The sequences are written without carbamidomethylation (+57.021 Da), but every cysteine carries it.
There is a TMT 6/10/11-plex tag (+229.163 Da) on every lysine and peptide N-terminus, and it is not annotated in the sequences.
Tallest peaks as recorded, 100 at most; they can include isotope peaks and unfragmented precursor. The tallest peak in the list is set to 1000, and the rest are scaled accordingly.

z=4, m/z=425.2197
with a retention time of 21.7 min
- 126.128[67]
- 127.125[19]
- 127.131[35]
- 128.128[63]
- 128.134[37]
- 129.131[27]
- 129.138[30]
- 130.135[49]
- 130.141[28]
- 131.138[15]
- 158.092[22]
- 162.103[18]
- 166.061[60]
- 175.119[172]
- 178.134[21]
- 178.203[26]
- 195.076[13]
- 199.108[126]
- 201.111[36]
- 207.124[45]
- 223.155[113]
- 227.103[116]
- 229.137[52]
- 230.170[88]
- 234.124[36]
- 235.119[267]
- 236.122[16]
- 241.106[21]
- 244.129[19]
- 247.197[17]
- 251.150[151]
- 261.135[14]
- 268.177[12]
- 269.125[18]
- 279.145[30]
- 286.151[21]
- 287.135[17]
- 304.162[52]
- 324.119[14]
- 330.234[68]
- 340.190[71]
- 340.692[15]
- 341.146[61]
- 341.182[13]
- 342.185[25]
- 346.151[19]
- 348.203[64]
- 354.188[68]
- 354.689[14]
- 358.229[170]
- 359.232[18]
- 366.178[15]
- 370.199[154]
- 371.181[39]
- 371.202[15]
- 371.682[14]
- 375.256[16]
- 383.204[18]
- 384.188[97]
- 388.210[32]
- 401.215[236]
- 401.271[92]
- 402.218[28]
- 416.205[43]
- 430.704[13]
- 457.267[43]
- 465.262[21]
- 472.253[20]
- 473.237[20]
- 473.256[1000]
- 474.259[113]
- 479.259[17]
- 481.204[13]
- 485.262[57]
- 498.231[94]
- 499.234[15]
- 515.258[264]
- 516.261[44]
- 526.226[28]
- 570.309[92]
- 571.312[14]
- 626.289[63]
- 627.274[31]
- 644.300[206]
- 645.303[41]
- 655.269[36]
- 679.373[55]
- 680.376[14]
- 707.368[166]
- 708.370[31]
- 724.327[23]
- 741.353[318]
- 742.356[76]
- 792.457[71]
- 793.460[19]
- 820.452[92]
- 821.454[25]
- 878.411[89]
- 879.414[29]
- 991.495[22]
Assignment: QDPHLHPENPER
P(correct): 99%
Modified residues: only the fixed ones
Formula: C70[13C]4H113N22[15N]O23
Mass error: +0.7 ppm
Explained intensity: 85%
Observed mass: 1696.850 Da
Fragment ions: 126.128 = reporter; 127.125 = reporter; 127.131 = reporter; 128.128 = reporter; 128.134 = reporter; 129.131 = reporter; 129.138 = reporter; 130.135 = reporter; 130.141 = reporter; 131.138 = reporter; 158.092 = y1-NH3; 175.119 = y1; 199.108 = int PE-CO; 201.111 = y3++; 207.124 = int PH-CO; 223.155 = int HL-CO; 227.103 = int PE; 230.170 = cleaved tag; 235.119 = int PH; 236.122 = int PH isotope; 251.150 = int HL; 286.151 = y2-H2O; 287.135 = y2-NH3; 304.162 = y2; 330.234 = a1; 341.146 = int PEN; 348.203 = int PHL; 354.188 = b4++; 354.689 = b4++ isotope; 358.229 = b1; 359.232 = b1 isotope; 371.181 = y6++; 371.682 = y6++ isotope; 383.204 = y3-H2O; 384.188 = y3-NH3; 388.210 = int HLH; 401.215 = y3; 402.218 = y3 isotope; 430.704 = y7-H2O++; 473.256 = b2; 474.259 = b2 isotope; 479.259 = b6++; 485.262 = int PHLH; 498.231 = y4-NH3; 499.234 = y4-NH3 isotope; 515.258 = y4; 516.261 = y4 isotope; 570.309 = b3; 571.312 = b3 isotope; 626.289 = y5-H2O; 627.274 = y5-NH3; 644.300 = y5; 645.303 = y5 isotope; 679.373 = a4; 680.376 = a4 isotope; 707.368 = b4; 708.370 = b4 isotope; 724.327 = y6-NH3; 741.353 = y6; 742.356 = y6 isotope; 792.457 = a5; 793.460 = a5 isotope; 820.452 = b5; 821.454 = b5 isotope; 878.411 = y7; 879.414 = y7 isotope; 991.495 = y8

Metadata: Species: Mus musculus. Experimental condition: run type: fraction series; material: liver; genotype: Hlcs floxed; time: 24 h fasted; tmt mix: eGFP-injected control and iCre-injected Hlcs liver knockout; fraction: 16. The protease here was trypsin. MS/MS on Orbitrap Fusion Lumos, fragmentation by HCD.